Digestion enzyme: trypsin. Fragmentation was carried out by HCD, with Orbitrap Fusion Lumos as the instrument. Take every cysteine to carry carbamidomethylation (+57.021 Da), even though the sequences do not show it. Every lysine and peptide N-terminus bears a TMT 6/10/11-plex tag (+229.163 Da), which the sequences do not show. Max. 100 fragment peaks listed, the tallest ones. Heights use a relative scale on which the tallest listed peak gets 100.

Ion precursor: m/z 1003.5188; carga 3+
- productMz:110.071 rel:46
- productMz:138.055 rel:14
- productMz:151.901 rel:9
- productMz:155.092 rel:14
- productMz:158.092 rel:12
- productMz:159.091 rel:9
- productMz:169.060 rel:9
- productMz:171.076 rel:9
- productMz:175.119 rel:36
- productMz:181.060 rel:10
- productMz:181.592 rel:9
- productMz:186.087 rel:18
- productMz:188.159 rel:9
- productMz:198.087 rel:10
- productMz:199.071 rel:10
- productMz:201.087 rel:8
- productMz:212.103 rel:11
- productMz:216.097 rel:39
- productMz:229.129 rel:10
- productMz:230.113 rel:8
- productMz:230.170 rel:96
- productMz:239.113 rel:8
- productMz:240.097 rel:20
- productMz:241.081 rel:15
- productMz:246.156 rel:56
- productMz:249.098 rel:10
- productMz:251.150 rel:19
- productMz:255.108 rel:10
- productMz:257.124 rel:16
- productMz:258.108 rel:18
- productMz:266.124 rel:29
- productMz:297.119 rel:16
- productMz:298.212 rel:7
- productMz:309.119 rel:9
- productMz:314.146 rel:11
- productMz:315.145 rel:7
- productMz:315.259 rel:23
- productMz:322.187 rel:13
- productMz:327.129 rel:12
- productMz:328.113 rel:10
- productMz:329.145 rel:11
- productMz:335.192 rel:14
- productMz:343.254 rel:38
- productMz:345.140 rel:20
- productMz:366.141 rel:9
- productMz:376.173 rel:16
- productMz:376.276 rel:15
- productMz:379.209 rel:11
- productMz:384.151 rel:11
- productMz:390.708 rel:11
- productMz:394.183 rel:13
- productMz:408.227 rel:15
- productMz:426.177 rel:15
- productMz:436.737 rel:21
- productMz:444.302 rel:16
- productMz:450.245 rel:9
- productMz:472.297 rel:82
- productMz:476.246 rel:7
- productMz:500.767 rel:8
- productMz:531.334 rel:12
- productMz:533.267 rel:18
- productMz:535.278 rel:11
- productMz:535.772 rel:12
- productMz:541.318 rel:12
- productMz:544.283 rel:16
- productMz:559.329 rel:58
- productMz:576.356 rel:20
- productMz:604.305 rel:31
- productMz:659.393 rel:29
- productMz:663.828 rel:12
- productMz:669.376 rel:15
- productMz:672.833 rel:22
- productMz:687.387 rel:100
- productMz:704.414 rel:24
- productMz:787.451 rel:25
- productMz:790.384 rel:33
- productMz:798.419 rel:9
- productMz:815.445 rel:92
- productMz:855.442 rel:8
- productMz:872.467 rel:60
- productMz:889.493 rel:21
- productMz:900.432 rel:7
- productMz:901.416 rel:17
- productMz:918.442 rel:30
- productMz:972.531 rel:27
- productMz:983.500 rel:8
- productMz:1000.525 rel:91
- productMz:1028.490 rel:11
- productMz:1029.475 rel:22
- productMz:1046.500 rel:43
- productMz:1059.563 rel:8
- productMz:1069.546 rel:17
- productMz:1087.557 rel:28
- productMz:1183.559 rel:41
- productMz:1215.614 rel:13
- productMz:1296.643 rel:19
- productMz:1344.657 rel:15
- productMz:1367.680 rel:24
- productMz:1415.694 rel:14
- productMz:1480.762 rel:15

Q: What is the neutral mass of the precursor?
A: 3007.535 Da, found by subtracting 1.00728 from the m/z and multiplying the difference by 3.

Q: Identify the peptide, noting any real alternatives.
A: LESQQGQSQEALLALHQQWAGTEAR (high, 99%)

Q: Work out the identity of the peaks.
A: H immonium = 110.071, y1-NH3 = 158.092, W immonium = 159.091, y1 = 175.119, QG internal = 186.087, SQ-H2O internal = 198.087, EA internal = 201.087, SQ internal = 216.097, y2-NH3 = 229.129, y4-NH3 2+ = 230.113, intact tag = 230.170, QE-H2O internal = 240.097, y2 = 246.156, LH internal = 251.150, QQ internal = 257.124, QE internal = 258.108, HQ internal = 266.124, ALL internal = 298.212, QQG internal = 314.146, QW internal = 315.145, a1 = 315.259, ALH internal = 322.187, ESQ-H2O internal = 327.129, QEA internal = 329.145, b1 = 343.254, ESQ internal = 345.140, LHQ internal = 379.209, HQQ internal = 394.183, a2 = 444.302, ALHQ internal = 450.245, b2 = 472.297, y4 = 476.246, a3 = 531.334, y5 = 533.267, b3-H2O = 541.318, b3 = 559.329, y6 = 604.305, a4 = 659.393, b4-H2O = 669.376, b4 = 687.387, a5 = 787.451, y7 = 790.384, b5-NH3 = 798.419, b5 = 815.445, b6-NH3 = 855.442, b6 = 872.467, y8-H2O = 900.432, y8-NH3 = 901.416, y8 = 918.442, a7 = 972.531, b7-NH3 = 983.500, b7 = 1000.525, y9-H2O = 1028.490, y9-NH3 = 1029.475, y9 = 1046.500, a8 = 1059.563, b8-H2O = 1069.546, b8 = 1087.557, y10 = 1183.559, b9 = 1215.614, y11 = 1296.643, b10 = 1344.657, y12 = 1367.680, b11 = 1415.694, y13 = 1480.762

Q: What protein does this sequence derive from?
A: Myosin phosphatase Rho-interacting protein (MPRIP, A0A8D2A1B4), residues 1359 to 1383.

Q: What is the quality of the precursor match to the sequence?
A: Expected m/z 1003.5178; deviation +1.0 ppm.

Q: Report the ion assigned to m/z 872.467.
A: The identity of the m/z 872.467 peak is b6: the first 6 residues (LESQQG), charge 1+.